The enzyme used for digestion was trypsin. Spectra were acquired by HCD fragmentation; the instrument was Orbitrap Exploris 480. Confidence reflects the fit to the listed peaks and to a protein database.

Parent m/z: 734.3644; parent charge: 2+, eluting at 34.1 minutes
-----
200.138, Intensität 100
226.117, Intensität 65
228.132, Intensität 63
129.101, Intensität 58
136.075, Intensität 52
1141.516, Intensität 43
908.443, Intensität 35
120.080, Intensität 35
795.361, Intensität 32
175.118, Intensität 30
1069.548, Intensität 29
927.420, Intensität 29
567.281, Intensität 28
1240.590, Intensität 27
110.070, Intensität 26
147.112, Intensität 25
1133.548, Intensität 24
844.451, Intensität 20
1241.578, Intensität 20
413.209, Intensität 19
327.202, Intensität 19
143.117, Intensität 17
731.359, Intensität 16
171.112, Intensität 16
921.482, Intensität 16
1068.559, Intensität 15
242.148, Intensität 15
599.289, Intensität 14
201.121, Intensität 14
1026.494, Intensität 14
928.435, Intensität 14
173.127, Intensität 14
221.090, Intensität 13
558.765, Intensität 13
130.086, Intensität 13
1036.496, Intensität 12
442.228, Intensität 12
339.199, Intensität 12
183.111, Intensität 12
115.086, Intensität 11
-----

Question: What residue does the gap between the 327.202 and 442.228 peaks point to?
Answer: Difference 115.026, in line with aspartate (D) (residue mass 115.027).

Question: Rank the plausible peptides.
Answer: NLVDVAQEWHEK
Match confidence: 99%

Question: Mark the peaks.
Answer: 110.070 (Imm-H) | 129.101 (y1-H2O) | 130.086 (y1-NH3) | 147.112 (y1) | 200.138 (a2) | 228.132 (b2) | 327.202 (b3) | 413.209 (y3) | 442.228 (b4) | 599.289 (y4) | 927.420 (y7) | 1026.494 (y8) | 1141.516 (y9) | 1240.590 (y10)

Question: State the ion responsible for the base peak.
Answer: Identity of m/z 200.138: a2 - the first 2 residues (NL), charge 1+, minus CO.

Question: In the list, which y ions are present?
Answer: y1, y3, y4, y7, y8, y9 and y10.